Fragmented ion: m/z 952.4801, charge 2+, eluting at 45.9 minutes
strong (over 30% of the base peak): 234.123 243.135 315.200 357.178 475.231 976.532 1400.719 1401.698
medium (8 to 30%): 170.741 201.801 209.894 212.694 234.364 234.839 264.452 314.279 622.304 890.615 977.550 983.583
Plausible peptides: {"IENFFNYIQIFC[Carbamidomethyl]PAK": "99%"}
Mods: carbamidomethylation on C12; Chemical formula: C91H130N20O23S; Monoisotopic mass: 1902.9338 Da; Order not fixed by the main ion series: I1-E2, F5-Y7, I8-I10, P13-K15
Annotated peaks:
* 243.135 = b2
* 315.200 = y3
* 357.178 = b3
* 475.231 = y4
* 622.304 = y5
* 976.532 = y8
* 1400.719 = y11

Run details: Conditions of this sample: organism: Plasmodium falciparum; strain: NF54; extract: streptavidin pull-down of biotinylated proteins; method: nanoLC-MS/MS Orbitrap Exploris 480 DDA positive mode. Proteins were cut into peptides with trypsin. Precursors were fragmented using HCD.